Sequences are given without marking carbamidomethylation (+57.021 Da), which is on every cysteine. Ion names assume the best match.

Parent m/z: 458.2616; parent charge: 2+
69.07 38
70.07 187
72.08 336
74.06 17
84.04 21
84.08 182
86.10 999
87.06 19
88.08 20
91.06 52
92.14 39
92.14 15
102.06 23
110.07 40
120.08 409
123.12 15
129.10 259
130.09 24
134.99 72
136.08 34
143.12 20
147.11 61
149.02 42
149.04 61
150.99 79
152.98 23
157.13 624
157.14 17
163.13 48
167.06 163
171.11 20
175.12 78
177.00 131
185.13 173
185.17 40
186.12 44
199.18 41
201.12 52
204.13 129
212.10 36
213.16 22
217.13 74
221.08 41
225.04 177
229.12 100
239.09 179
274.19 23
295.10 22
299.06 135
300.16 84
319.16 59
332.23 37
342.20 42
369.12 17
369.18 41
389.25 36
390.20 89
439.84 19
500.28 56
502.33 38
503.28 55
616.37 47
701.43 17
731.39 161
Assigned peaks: 84.08 Imm-K-NH3, 86.10 Imm-L/I, 129.10 y1-H2O, 130.09 y1-NH3, 147.11 y1, 157.13 a2, 185.13 b2, 186.12 y2-H2O, 201.12 internal ID-CO, 204.13 y2, 229.12 internal ID, 300.16 b3, 319.16 y3, 342.20 internal IDL, 390.20 y4, 503.28 y5, 616.37 y6, 731.39 y7
Best match: AIDLIAN[+0.9840]GK - confident, 99%
Mods: deamidation on N7
Elemental formula: C40H70N10O14
Theoretical neutral mass: 914.5073 Da
Matched intensity: 51%
From protein: Phosphoribosylglycinamide formyltransferase (purN, C7G6J7)
Location: 188-196
Neutral mass: 914.509 Da
Stretches of unproven order: A1-I2

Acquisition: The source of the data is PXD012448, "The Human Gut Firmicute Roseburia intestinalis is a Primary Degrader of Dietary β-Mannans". Material from Roseburia intestinalis L1-82 was analysed. Conditions of this sample: strain: L1-82; genome: PRJNA30005; medium: YCFA with 0.5% acetylated galactoglucomannan; time: mid-exponential phase. Enzyme: trypsin. Spectra were recorded on Q Exactive using HCD fragmentation.